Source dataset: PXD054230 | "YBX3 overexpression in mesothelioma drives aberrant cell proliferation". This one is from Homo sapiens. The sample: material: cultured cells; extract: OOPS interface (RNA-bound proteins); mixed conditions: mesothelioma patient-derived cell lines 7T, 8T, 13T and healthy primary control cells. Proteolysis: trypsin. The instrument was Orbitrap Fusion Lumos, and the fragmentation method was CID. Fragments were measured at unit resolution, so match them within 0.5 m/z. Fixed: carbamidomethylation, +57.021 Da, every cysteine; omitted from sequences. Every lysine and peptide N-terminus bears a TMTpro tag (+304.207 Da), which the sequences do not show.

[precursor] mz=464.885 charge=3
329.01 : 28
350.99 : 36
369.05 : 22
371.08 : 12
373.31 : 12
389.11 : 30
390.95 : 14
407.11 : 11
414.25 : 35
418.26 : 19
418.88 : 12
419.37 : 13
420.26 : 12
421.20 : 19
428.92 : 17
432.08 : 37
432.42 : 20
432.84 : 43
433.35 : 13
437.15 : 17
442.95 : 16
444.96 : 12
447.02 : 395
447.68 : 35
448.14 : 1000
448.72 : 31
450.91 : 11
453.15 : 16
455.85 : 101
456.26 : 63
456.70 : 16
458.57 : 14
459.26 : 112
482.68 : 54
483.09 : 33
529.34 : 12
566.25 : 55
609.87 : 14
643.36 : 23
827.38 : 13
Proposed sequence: TCPSNCHGR
Assignment confidence: 90%
PTMs: only the fixed ones; Molecular formula: C48[13C]7H90N18[15N]2O18S2; Calculated monoisotopic mass: 1391.6359 Da; Share of listed intensity explained: 12%; Cleavages seen: 4 of 8; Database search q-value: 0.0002; Source protein: Tenascin-X (TNXB, P22105); Taxon: Homo sapiens; Observed mass: 1391.633 Da; Stretches of unproven order: T1-C2, P3-S4, H7-R9
Assignments: 369.05 -> y3, 414.25 -> y7 2+, 432.84 -> b5 2+, 459.26 -> precursor-H2O 3+, 566.25 -> b2, 643.36 -> y5